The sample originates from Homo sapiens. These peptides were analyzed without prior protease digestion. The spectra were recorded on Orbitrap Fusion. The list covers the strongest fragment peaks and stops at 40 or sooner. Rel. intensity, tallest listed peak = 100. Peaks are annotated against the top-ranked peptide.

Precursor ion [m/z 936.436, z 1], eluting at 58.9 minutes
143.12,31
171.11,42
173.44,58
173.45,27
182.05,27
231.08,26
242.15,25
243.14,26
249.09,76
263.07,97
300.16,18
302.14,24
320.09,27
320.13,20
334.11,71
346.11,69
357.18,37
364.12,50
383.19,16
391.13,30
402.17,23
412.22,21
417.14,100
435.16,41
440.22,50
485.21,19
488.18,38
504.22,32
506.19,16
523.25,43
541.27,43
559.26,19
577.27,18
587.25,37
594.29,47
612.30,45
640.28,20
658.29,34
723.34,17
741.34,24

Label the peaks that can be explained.
171.11 is b2 | 242.15 is b3 | 357.18 is b4 | 504.22 is b5 | 243.14 is y2-H2O | 440.22 is b5-CH4SO | 541.27 is b6-CH4SO | 587.25 is b6-H2O | 612.30 is b7-CH4SO | 658.29 is b7-H2O | 741.34 is b8-CH4SO | 143.12 is a2

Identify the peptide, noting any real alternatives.
- GLADM(ox)TAEL [very strong]